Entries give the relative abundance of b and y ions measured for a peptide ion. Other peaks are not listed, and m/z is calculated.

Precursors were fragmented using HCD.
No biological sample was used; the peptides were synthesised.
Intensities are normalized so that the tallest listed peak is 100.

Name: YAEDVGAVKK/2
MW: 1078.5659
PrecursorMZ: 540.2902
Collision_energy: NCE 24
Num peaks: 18
147.113 13 y1
235.108 67 b2
275.208 11 y2
364.150 14 b3
374.276 3 y3
423.240 23 y8++
458.759 22 y9++
479.177 27 b4
502.335 30 y5
578.246 6 b5
601.403 28 y6
635.267 2 b6
706.304 7 b7
716.430 38 y7
805.373 8 b8
845.473 100 y8
916.510 34 y9
933.468 3 b9

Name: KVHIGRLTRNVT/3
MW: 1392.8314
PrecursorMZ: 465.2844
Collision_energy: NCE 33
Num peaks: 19
110.071 7 Imm-H
120.066 6 y1
219.134 1 y2
228.171 3 b2
268.171 1 b5++
346.222 1 b6++
365.230 2 b3
430.259 1 y7++
458.770 11 y8++
478.314 1 b4
489.278 1 y4
515.312 25 y9++
535.335 1 b5
583.841 100 y10++
588.360 1 b10++
590.326 1 y5
633.375 52 y11++
703.410 1 y6
916.532 1 y8

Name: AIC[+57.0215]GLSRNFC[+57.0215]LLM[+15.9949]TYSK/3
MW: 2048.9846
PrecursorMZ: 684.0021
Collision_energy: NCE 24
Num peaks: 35
147.113 1 y1
185.128 18 b2
234.145 3 y2
345.159 13 b3
379.691 2 y6++
379.703 2 b7++
397.208 1 y3
402.181 4 b4
436.233 1 y7++
436.724 1 b8++
498.256 2 y4
510.258 4 b9++
515.265 2 b5
516.249 2 y8++
589.783 1 y9++
590.273 6 b10++
602.297 1 b6
645.291 7 y5
646.804 3 y10++
646.816 3 b11++
703.358 1 b12++
724.855 4 y11++
758.375 10 y6
768.371 20 y12++
824.913 8 y13++
853.424 55 y14++
871.459 8 y7
872.441 6 b8
933.439 100 y15++
1019.509 2 b9
1031.490 6 y8
1178.558 1 y9
1179.540 1 b10
1292.601 1 y10
1292.624 1 b11

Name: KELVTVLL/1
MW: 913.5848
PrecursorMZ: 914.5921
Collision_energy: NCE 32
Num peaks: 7
245.186 9 y2
258.145 42 b2
371.229 41 b3
470.297 78 b4
571.345 53 b5
670.413 100 b6
783.497 60 b7